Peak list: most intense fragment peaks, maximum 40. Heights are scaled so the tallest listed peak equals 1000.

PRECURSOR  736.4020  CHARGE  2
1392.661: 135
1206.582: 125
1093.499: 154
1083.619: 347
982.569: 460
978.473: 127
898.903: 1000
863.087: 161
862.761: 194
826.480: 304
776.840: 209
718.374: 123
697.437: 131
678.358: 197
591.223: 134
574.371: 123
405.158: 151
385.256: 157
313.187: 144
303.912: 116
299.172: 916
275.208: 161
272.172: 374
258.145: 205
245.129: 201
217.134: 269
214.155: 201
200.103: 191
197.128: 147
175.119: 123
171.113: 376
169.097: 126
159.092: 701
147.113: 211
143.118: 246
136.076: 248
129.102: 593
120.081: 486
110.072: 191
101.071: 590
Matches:
1. IGSMTGVEQALLPR - high, 99%
Modified residues: none
Explained intensity: 31%
Bond coverage: 9 of 13
Species: Mus musculus
Order taken from the database: I1-G2, G6-V7, Q9-L11
Fragment ions: immonium Q at 101.071, a2 at 143.118, b2 at 171.113, y1 at 175.119, b3 at 258.145, y2 at 272.172, int(QAL) at 313.187, y3 at 385.256, y6 at 697.437, y7 at 826.480, y9 at 982.569, y10 at 1083.619
Likely interfering peptide: VAQIPFC(+57.02)GEIDC(+57.02)EDWIKK (3+), giving y1 at 147.113, y2 at 275.208, b3 at 299.172, y4 at 574.371, y7 at 978.473, y8 at 1093.499, y9 at 1206.582

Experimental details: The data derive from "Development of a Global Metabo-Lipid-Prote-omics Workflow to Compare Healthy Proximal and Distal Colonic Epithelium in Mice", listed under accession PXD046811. Organism of origin: Mus musculus. Protease for the digest: trypsin. How were the spectra acquired? On Q Exactive HF-X, using HCD.